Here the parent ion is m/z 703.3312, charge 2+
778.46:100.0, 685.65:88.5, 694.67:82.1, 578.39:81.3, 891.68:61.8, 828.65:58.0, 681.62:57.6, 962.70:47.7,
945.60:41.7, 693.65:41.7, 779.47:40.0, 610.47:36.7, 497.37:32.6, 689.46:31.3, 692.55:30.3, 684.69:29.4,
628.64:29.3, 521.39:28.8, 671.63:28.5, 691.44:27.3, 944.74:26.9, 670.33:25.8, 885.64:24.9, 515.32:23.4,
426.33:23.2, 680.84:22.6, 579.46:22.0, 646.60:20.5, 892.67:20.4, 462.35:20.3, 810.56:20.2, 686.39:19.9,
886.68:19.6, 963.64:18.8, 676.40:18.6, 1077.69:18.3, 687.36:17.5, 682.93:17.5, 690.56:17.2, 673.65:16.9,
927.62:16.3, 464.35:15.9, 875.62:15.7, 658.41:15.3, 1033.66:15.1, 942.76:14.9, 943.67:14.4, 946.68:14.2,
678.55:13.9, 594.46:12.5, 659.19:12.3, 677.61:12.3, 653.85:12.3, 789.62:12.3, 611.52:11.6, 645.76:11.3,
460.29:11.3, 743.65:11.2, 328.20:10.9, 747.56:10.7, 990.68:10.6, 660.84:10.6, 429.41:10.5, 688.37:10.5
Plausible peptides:
- EATAAAIAEGGSSDR (prob. 0.99)
PTMs: none
Chemical formula: C55H92N18O25
Calculated mass: 1404.6481 Da
Mass error: -0.2 ppm
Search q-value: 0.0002
Matched peaks: 464.35 (y4); 521.39 (y5); 578.39 (y6); 778.46 (y8); 891.68 (y9); 962.70 (y10); 1033.66 (y11); 515.32 (b6); 628.64 (b7); 828.65 (b9); 885.64 (b10); 942.76 (b11); 426.33 (b5-H2O); 497.37 (b6-H2O); 610.47 (b7-H2O); 681.62 (b8-H2O); 810.56 (b9-H2O); 694.67 (precursor-H2O^2); 579.46 (y6+i); 611.52 (b7-H2O+i); 779.47 (y8+i); 892.67 (y9+i); 963.64 (y10+i)

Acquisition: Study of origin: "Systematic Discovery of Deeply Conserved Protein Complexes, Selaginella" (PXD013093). This one is from Selaginella moellendorffii. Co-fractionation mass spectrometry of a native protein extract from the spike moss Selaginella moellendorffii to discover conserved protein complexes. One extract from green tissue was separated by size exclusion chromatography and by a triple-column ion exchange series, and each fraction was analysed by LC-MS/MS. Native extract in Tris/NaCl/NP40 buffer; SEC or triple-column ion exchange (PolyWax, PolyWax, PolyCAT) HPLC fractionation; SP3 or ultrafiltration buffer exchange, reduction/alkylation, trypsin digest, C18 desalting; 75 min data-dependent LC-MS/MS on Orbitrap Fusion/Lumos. Recorded for this sample: run type: fraction series; material: green tissue; extract: native protein extract, size exclusion chromatography; fraction: SEC fraction 12. Digestion protease: trypsin. Analysis was carried out on Orbitrap Fusion Lumos. Fragments were measured at unit resolution, so match them within 0.5 m/z.